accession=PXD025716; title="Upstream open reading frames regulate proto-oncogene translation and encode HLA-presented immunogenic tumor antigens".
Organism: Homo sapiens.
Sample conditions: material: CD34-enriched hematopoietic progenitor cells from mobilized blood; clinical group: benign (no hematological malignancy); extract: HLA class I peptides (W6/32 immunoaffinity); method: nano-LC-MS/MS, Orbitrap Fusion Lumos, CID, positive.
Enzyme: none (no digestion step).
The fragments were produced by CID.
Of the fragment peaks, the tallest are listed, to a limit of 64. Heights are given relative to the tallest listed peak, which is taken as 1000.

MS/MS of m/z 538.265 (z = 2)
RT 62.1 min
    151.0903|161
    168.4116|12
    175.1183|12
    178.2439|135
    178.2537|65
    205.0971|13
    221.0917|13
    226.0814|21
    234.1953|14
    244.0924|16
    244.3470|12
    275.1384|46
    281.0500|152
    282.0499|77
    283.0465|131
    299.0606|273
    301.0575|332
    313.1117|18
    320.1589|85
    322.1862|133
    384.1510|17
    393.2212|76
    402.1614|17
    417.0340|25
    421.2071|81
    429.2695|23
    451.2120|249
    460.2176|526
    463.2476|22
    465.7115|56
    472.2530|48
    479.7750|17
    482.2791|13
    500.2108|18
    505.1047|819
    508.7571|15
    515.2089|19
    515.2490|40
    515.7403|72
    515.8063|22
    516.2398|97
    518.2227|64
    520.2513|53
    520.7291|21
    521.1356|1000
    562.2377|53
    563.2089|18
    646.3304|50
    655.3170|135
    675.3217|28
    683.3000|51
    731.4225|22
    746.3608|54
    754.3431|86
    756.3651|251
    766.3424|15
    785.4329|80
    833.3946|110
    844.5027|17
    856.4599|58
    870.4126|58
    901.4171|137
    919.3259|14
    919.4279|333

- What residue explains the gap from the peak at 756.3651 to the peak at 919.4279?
  The distance between the peaks is 163.0628, which fits the residue mass of tyrosine (Y), 163.0633.

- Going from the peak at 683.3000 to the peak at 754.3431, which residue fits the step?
  gap=71.0431; residue=alanine (A); residue mass=71.0371

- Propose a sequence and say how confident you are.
  GVYTDFAFR, probability 0.99

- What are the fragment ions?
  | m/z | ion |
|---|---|
| 175.12 | y1 |
| 320.16 | b3 |
| 322.19 | y2 |
| 393.22 | y3 |
| 421.21 | b4 |
| 451.21 | y7-H2O^2 |
| 460.22 | y7^2 |
| 518.22 | b5-H2O |
| 655.32 | y5 |
| 683.30 | b6 |
| 754.34 | b7 |
| 756.37 | y6 |
| 919.43 | y7 |

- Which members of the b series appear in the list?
  b3, b4, b6 and b7.

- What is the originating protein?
  Polynucleotide 5'-hydroxyl-kinase NOL9 (NOL9, Q5SY16), residues 498 to 506.